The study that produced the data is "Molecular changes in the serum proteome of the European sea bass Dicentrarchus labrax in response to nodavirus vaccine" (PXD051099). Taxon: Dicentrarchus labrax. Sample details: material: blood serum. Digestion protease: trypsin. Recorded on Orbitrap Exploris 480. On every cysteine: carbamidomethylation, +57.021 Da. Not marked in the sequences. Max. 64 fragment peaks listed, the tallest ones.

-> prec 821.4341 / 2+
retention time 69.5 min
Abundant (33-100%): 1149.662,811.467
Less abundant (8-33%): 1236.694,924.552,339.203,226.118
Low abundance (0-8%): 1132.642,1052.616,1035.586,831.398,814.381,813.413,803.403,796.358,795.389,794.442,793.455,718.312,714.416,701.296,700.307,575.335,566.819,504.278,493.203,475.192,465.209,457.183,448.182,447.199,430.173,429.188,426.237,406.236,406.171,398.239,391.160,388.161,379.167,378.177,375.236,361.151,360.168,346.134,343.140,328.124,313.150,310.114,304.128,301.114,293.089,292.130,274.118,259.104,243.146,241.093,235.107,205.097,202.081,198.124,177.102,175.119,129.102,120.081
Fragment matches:
- y1+ +R, 175.12
- y3+ +TV, 375.24
- y4+ +E, 504.28
- y6+ +PI, 714.42
- y7+ +P, 811.47
- y8+ +L, 924.55
- y9+ +Q, 1052.62
- y10+ +P, 1149.66
- y10++, 575.34
- y11+ +S, 1236.69
- b3+ +GGS, 202.08
- b4+ +G, 259.10
- b5+ +F, 406.17
- b6+ +S, 493.20
- b8+ +PQ, 718.31
- b9+ +L, 831.40
- y7-H2O+, 793.46
- y7-NH3+, 794.44
- y9-NH3+, 1035.59
- y10-NH3+, 1132.64
- y10-NH3++, 566.82
- b4-H2O+, 241.09
- b5-H2O+, 388.16
- b6-H2O+, 475.19
- b8-H2O+, 700.31
- a5+, 378.18
- a6+, 465.21
- a9+, 803.40
- internal GF-CO, 177.10
- internal PQ-CO, 198.12
- internal GF, 205.10
- internal PQ, 226.12
- internal FS, 235.11
- internal SGF-H2O, 274.12
- internal SGF, 292.13
- internal SPQ, 313.15
- internal PQL, 339.20
- internal SPQL, 426.24
- imm(F), 120.08
Peptide matches:
  GGSGFSPQLPPIETVR (confidence 99%)
Mass error: +0.9 ppm
Backbone bonds with an ion: 11 of 15
Order not fixed by the main ion series: G1-S3, P11-I12, T14-V15